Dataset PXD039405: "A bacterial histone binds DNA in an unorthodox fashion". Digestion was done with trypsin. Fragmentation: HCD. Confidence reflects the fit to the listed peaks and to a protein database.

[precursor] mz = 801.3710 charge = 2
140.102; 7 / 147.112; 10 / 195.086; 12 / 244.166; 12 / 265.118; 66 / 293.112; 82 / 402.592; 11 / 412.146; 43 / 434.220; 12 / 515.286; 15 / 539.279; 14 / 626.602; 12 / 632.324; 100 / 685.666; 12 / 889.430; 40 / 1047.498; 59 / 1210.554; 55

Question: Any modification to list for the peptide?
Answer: No modifications to list.

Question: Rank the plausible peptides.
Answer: EYVYGTAADPTSAEK (99%)

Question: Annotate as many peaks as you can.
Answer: 147.112 -> y1; 434.220 -> y4; 632.324 -> y6; 889.430 -> y9; 1047.498 -> y11; 1210.554 -> y12; 293.112 -> b2; 265.118 -> a2

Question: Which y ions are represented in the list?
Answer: y1, y4, y6, y9, y11 and y12.

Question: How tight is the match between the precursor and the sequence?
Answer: The m/z calculates to 801.3701, so the error is +1.1 ppm.

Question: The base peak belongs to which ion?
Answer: The ion at m/z 632.324 is y6, corresponding to the last 6 residues (PTSAEK), charge 1+.

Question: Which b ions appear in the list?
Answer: b2.